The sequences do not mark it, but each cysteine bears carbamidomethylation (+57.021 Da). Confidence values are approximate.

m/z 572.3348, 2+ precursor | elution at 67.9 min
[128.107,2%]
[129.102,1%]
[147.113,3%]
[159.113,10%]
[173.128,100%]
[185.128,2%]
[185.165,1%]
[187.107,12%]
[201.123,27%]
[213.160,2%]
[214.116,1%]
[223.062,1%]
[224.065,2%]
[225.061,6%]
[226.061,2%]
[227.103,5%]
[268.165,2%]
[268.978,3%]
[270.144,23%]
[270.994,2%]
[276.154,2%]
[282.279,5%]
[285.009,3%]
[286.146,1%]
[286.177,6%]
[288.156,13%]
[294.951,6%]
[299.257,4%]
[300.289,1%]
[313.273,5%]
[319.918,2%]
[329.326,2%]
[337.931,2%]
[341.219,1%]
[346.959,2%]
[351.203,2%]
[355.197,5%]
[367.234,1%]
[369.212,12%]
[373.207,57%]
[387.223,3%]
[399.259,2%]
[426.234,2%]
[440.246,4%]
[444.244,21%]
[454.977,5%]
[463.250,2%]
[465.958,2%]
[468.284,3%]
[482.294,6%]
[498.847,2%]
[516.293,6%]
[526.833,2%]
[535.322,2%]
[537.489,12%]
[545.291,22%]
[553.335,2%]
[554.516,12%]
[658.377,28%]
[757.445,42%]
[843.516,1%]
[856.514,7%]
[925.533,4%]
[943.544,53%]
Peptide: SISVVLTAPEK
Reliability: 99%
Other candidates: n/a
Chemical formula: C51H90N12O17
Monoisotopic mass: 1142.6547 Da
Precursor error: +0.3 ppm
Order not shown by the fragments: S1-I2
Assignments:
147.113: y1
276.154: y2
373.207: y3
444.244: y4
545.291: y5
658.377: y6
757.445: y7
856.514: y8
943.544: y9
201.123: b2
288.156: b3
387.223: b4
129.102: y1-H2O
355.197: y3-H2O
426.234: y4-H2O
925.533: y9-H2O
270.144: b3-H2O
369.212: b4-H2O
468.284: b5-H2O
173.128: a2
159.113: internal SV-CO
185.165: internal VL-CO
187.107: internal SV
213.160: internal VL
227.103: internal PE
268.165: internal SVV-H2O
286.177: internal SVV
399.259: internal ISVV

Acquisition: This sample is of Homo sapiens origin. The proteins underwent trypsin digestion. Acquired with HCD fragmentation.